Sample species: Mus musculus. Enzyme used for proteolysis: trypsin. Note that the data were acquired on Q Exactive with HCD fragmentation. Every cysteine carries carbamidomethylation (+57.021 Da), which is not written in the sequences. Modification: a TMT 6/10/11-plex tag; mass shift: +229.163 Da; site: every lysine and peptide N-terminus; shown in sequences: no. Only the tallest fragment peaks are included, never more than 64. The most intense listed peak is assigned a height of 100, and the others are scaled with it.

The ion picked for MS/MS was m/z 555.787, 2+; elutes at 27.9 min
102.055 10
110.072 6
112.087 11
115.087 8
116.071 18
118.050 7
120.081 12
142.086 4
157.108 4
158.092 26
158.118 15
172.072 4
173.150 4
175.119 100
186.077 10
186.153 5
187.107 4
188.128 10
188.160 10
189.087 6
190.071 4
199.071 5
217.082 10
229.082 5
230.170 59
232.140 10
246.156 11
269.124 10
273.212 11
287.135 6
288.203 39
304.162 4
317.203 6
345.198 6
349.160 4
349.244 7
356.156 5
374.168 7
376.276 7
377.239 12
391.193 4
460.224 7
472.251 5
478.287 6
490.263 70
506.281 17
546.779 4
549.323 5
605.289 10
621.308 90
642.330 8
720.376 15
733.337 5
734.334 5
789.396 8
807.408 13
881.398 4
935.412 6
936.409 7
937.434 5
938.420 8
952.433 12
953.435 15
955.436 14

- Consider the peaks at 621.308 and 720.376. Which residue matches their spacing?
  The spacing comes out at 99.068. That corresponds to valine (V), residue mass 99.068.

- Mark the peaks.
  imm E = 102.055 | imm R-NH3 = 112.087 | imm F = 120.081 | y1-H2O = 157.108 | y1-NH3 = 158.092 | y1 = 175.119 | internal-VS = 187.107 | internal-SE-CO = 189.087 | internal-SE-H2O = 199.071 | internal-SE = 217.082 | cleaved tag = 230.170 | y2-NH3 = 287.135 | y2 = 304.162 | a1 = 349.244 | y3-NH3 = 374.168 | b1 = 377.239 | y3 = 391.193 | y4-H2O = 472.251 | a2 = 478.287 | y4 = 490.263 | b2 = 506.281 | prec-H2O^2+ = 546.779 | y5 = 605.289 | b3 = 621.308 | b4 = 720.376 | y6 = 734.334 | b5-H2O = 789.396 | b5 = 807.408

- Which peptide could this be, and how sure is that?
  FEDVSER, probability 0.99

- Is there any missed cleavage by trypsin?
  None.

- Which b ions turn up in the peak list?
  b1, b2, b3, b4 and b5.

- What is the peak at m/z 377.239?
  The ion b1 gives the peak at m/z 377.239; it corresponds to the first residue (F), charge 1+.

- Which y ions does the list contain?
  y1, y2, y3, y4, y5 and y6.